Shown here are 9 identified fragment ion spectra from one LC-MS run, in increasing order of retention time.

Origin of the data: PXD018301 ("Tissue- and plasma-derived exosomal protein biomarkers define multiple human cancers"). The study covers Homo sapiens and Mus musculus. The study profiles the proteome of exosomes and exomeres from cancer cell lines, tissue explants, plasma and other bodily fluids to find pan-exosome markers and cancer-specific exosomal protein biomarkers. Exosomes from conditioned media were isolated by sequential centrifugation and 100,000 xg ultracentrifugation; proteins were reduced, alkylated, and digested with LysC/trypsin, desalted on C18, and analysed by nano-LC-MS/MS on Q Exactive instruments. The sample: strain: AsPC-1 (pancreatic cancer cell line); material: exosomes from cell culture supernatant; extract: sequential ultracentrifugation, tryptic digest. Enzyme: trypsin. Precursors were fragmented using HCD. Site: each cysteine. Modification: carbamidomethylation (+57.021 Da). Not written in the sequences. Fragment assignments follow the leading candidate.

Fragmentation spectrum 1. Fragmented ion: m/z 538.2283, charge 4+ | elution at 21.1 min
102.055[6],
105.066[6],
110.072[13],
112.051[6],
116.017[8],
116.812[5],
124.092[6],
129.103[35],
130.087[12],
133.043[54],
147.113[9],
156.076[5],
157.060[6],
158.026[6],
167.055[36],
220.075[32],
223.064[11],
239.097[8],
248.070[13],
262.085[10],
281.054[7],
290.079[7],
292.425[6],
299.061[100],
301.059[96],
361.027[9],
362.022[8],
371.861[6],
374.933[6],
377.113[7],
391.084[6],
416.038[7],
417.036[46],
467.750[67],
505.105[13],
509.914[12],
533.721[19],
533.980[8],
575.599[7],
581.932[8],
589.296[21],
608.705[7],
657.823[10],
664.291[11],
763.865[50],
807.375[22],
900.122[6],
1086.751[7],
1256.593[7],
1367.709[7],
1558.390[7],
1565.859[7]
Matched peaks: {"147.113": "y1", "467.750": "y8++", "589.296": "y10++", "657.823": "y11++", "763.865": "y13++", "807.375": "y14++", "248.070": "b2", "608.705": "b10++", "129.103": "y1-H2O", "130.087": "y1-NH3", "133.043": "a1", "220.075": "a2", "533.721": "p-H2O++++", "377.113": "internal-SCE", "102.055": "imm E", "110.072": "imm H"}
What it could be:
  CSCESPDHQDSRLSSQEK, strong, 90%

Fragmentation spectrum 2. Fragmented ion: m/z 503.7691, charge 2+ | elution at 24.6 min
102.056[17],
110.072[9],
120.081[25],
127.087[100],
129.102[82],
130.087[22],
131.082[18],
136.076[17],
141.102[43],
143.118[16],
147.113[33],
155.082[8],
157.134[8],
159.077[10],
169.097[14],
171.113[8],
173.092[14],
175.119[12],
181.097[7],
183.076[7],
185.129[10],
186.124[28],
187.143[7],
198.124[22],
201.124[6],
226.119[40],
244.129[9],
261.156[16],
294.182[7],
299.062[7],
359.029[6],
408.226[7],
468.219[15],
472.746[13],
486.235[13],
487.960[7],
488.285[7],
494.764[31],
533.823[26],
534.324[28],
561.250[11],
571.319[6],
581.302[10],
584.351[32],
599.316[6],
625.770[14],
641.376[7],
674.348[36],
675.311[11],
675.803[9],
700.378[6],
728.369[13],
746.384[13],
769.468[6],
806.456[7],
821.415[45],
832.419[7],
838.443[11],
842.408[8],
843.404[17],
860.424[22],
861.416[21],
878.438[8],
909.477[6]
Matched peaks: {"147.113": "y1", "261.156": "y2", "408.226": "y3", "806.456": "y6", "486.235": "b4", "599.316": "b5", "746.384": "b6", "860.424": "b7", "129.102": "y1-H2O", "130.087": "y1-NH3", "244.129": "y2-NH3", "183.076": "b2-H2O", "468.219": "b4-H2O", "581.302": "b5-H2O", "728.369": "b6-H2O", "843.404": "b7-NH3", "102.056": "a1", "173.092": "a2", "571.319": "a5", "494.764": "p-H2O++", "120.081": "imm F"}
What it could be:
  EAERIFNK, very strong, 99%

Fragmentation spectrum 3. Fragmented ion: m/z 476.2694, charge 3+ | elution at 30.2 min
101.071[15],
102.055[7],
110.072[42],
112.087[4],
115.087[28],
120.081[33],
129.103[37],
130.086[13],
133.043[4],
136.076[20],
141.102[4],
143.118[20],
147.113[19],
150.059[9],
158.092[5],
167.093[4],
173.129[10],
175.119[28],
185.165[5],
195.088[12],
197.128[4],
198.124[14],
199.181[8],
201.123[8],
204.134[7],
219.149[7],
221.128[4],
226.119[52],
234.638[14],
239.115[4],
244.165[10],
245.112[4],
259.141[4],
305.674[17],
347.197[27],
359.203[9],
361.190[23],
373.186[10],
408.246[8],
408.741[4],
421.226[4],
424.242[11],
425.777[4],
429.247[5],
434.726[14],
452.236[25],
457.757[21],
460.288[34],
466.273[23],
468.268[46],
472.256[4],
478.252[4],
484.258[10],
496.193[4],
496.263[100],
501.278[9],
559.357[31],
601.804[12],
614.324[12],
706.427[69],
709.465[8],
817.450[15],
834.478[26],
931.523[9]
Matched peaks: {"175.119": "y1", "460.288": "y4", "559.357": "y5", "706.427": "y6", "834.478": "y7", "931.523": "y8", "466.273": "y8++", "359.203": "b3", "496.263": "b4", "361.190": "b6++", "434.726": "b7++", "484.258": "b8++", "158.092": "y1-NH3", "259.141": "y2-NH3", "817.450": "y7-NH3", "408.741": "y7-H2O++", "457.757": "y8-NH3++", "478.252": "b4-H2O", "468.268": "a4", "198.124": "internal-PQ-CO", "226.119": "internal-PQ", "239.115": "internal-TH", "373.186": "internal-PQF", "472.256": "internal-PQFV", "101.071": "imm Q", "110.072": "imm H", "112.087": "imm R-NH3", "120.081": "imm F"}
What it could be:
  RTTHPQFVIATR, very strong, 99%

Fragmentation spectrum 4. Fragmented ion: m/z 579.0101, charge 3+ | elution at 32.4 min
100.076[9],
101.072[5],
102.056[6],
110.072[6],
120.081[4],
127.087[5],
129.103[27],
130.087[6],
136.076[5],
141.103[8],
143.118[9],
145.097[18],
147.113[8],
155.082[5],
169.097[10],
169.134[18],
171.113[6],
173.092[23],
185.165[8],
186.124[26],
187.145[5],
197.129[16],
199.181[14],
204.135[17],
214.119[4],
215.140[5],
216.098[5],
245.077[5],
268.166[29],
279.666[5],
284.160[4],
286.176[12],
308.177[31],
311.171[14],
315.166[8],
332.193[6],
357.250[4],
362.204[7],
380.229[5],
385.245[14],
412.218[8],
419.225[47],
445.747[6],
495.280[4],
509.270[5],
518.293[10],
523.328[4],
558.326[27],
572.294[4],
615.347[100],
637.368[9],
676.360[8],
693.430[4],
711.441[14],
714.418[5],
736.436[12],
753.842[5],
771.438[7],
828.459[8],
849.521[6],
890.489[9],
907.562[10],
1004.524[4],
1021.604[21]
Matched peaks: {"147.113": "y1", "187.145": "y3++", "849.521": "y7", "676.360": "y13++", "558.326": "b5", "279.666": "b5++", "615.347": "b6", "308.177": "b6++", "129.103": "y1-H2O", "130.087": "y1-NH3", "523.328": "y9-H2O++", "315.166": "internal-SGGL", "102.056": "imm E", "120.081": "imm F"}
What it could be:
  KRVSSGGLTESLFILK, strong, 85%
  something else, very weak, 15%

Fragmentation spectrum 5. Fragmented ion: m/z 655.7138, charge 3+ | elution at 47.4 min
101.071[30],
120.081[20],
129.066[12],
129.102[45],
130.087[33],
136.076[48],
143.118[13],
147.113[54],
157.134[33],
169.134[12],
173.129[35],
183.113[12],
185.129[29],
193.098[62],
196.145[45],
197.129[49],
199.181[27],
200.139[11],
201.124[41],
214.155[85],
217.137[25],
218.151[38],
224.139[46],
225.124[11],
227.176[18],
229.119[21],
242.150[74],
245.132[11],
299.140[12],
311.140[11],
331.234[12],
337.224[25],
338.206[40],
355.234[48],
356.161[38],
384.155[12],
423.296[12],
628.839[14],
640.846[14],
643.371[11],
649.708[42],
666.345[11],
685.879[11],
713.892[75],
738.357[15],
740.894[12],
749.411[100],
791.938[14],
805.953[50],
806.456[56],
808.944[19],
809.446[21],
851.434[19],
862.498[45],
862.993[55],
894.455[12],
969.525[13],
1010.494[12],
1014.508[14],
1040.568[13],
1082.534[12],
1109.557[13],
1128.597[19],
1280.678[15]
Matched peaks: {"147.113": "y1", "218.151": "y2", "331.234": "y3", "643.371": "y6", "628.839": "y12++", "713.892": "y14++", "749.411": "y15++", "805.953": "y16++", "862.498": "y17++", "242.150": "b2", "355.234": "b3", "129.102": "y1-H2O", "130.087": "y1-NH3", "200.139": "y2-H2O", "201.124": "y2-NH3", "740.894": "y15-NH3++", "224.139": "b2-H2O", "225.124": "b2-NH3", "337.224": "b3-H2O", "338.206": "b3-NH3", "808.944": "b16-H2O++", "809.446": "b16-NH3++", "101.071": "a1", "214.155": "a2", "649.708": "p-H2O+++", "129.066": "internal-AG", "157.134": "internal-LA-CO", "185.129": "internal-LA", "199.181": "internal-LL-CO", "227.176": "internal-LL", "806.456": "y16++ isotope", "862.993": "y17++ isotope"}
What it could be:
  QLLLAGLQNAGRSPTNLAK, very strong, 99%

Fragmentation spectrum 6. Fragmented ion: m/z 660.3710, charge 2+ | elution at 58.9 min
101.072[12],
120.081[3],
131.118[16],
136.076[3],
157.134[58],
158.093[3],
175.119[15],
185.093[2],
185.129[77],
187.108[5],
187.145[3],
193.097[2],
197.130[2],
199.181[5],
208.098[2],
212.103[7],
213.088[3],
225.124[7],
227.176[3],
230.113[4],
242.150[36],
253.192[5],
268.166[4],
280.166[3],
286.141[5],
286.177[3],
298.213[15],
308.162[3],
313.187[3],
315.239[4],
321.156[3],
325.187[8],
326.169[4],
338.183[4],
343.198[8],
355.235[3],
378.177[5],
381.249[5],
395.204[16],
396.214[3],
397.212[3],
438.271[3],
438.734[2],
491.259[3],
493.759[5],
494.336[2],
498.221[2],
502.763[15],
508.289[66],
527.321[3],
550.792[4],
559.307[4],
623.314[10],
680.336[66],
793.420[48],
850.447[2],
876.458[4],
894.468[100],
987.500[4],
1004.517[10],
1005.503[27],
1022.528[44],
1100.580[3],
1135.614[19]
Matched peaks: {"175.119": "y1", "338.183": "y2", "395.204": "y3", "508.289": "y4", "623.314": "y5", "680.336": "y6", "793.420": "y7", "397.212": "y7++", "894.468": "y8", "1022.528": "y9", "1135.614": "y10", "185.129": "b2", "298.213": "b3", "527.321": "b5", "158.093": "y1-NH3", "321.156": "y2-NH3", "378.177": "y3-NH3", "491.259": "y4-NH3", "876.458": "y8-H2O", "438.734": "y8-H2O++", "1004.517": "y9-H2O", "1005.503": "y9-NH3", "502.763": "y9-H2O++", "559.307": "y10-H2O++", "157.134": "a2", "199.181": "internal-LL-CO", "212.103": "internal-QT-H2O", "227.176": "internal-LL", "230.113": "internal-QT", "242.150": "internal-LQ", "286.141": "internal-LGD", "325.187": "internal-LQT-H2O", "343.198": "internal-LQT", "355.235": "internal-LLQ", "101.072": "imm Q", "136.076": "imm Y"}
What it could be:
  ALLQTLGDLGYR, very strong, 99%

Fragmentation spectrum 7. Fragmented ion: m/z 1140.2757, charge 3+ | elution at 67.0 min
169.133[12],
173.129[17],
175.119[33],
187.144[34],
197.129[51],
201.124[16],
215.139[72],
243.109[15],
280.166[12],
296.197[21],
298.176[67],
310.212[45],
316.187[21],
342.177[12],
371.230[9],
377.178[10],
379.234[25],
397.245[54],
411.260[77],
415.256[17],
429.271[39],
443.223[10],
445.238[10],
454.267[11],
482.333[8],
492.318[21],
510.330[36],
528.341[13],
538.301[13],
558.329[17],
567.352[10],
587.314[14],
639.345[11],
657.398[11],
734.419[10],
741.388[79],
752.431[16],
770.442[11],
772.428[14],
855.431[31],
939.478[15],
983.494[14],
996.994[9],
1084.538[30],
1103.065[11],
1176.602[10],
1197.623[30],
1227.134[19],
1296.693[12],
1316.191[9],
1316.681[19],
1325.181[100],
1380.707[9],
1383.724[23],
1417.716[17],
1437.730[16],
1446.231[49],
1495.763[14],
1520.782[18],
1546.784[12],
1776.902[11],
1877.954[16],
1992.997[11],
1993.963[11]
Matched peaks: {"175.119": "y1", "377.178": "y3", "587.314": "y5", "741.388": "y7", "855.431": "y8", "983.494": "y9", "1084.538": "y10", "1197.623": "y11", "1296.693": "y12", "1383.724": "y13", "1520.782": "y14", "1776.902": "y17", "1877.954": "y18", "939.478": "y18++", "996.994": "y19++", "1103.065": "y21++", "1176.602": "y22++", "1227.134": "y23++", "1325.181": "y25++", "1417.716": "y27++", "1446.231": "y28++", "1495.763": "y29++", "215.139": "b2", "429.271": "b4", "528.341": "b5", "770.442": "b8", "1316.191": "y25-H2O++", "1316.681": "y25-NH3++", "1380.707": "y26-NH3++", "1437.730": "y28-NH3++", "197.129": "b2-H2O", "310.212": "b3-H2O", "411.260": "b4-H2O", "510.330": "b5-H2O", "567.352": "b6-H2O", "752.431": "b8-H2O", "187.144": "a2", "173.129": "internal-TV-CO", "201.124": "internal-TV", "243.109": "internal-QN", "280.166": "internal-PVT-H2O", "298.176": "internal-PVT", "316.187": "internal-TLT", "342.177": "internal-VGGQ", "371.230": "internal-LTVG", "415.256": "internal-TLTV", "558.329": "internal-PVTFL", "657.398": "internal-PVTFLV"}
What it could be:
  ITLTVGGQPVTFLVDTGAQHSVLTQNPGPLSDR, very strong, 99%

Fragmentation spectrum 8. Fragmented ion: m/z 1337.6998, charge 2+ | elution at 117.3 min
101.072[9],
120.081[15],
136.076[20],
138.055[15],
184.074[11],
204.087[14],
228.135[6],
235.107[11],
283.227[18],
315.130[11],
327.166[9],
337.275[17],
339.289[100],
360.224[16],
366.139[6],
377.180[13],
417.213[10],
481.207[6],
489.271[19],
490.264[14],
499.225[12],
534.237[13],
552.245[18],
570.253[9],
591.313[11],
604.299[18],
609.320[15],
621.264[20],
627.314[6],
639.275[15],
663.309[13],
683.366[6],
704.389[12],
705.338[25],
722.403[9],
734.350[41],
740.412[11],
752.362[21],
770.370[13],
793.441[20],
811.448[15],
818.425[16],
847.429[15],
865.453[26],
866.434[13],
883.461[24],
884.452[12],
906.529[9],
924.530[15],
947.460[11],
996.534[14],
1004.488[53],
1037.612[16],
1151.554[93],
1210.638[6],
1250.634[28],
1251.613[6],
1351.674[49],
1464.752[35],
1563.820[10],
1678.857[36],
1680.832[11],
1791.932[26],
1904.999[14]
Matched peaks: {"360.224": "y3", "489.271": "y4", "604.299": "y5", "705.338": "y6", "818.425": "y7", "947.460": "y8", "1004.488": "y9", "1151.554": "y10", "1250.634": "y11", "1351.674": "y12", "1464.752": "y13", "1563.820": "y14", "1678.857": "y15", "1791.932": "y16", "1904.999": "y17", "235.107": "b2", "499.225": "b4", "570.253": "b5", "770.370": "b7", "883.461": "b8", "996.534": "b9", "1210.638": "b11", "481.207": "b4-H2O", "552.245": "b5-H2O", "639.275": "b6-H2O", "752.362": "b7-H2O", "865.453": "b8-H2O", "120.081": "imm F", "136.076": "imm Y"}
What it could be:
  SFYTASLLIDVITVFGELTDENVK, very strong, 99%

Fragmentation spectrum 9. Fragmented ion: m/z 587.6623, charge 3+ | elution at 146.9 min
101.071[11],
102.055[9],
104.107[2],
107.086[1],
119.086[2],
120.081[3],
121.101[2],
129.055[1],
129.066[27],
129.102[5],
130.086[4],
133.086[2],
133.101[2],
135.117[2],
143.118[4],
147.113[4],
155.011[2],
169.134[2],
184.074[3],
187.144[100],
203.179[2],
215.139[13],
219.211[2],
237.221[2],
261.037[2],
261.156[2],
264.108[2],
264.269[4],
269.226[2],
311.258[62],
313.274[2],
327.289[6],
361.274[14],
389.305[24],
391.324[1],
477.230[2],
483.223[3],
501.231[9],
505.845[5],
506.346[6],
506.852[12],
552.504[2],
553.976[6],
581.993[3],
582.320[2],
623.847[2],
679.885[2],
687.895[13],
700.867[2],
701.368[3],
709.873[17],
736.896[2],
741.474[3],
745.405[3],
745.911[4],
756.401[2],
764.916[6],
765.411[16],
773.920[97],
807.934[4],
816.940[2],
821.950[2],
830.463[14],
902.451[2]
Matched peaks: {"147.113": "y1", "261.156": "y2", "687.895": "y11++", "745.405": "y12++", "773.920": "y13++", "830.463": "y14++", "553.976": "y14+++", "215.139": "b2", "807.934": "b14++", "129.102": "y1-H2O", "130.086": "y1-NH3", "736.896": "y12-NH3++", "764.916": "y13-H2O++", "765.411": "y13-NH3++", "821.950": "y14-NH3++", "187.144": "a2", "102.055": "imm E", "120.081": "imm F", "745.911": "y12++ isotope"}
What it could be:
  TLGDLVREAERIFNK, strong, 90%